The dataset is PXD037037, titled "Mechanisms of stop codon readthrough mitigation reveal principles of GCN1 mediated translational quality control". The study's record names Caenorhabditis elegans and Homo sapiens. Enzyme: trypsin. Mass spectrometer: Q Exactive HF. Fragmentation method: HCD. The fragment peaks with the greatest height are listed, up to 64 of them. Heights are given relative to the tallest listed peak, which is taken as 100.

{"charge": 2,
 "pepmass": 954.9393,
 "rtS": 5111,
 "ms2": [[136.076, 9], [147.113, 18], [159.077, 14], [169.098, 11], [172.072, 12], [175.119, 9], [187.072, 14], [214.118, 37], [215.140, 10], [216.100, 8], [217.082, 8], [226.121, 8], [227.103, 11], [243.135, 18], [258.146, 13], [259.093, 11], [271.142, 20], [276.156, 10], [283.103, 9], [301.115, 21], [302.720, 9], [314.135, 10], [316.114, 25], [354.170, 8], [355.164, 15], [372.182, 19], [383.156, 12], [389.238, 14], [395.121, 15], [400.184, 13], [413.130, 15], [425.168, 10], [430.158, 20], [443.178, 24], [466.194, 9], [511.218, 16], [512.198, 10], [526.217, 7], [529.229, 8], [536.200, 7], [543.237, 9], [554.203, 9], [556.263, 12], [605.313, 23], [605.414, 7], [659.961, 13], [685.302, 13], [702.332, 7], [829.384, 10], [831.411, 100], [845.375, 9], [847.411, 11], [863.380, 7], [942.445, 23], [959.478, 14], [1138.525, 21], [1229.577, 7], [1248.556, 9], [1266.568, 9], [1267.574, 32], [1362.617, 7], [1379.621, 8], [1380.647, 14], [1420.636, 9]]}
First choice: no reliable match
Observed mass: 1907.864 Da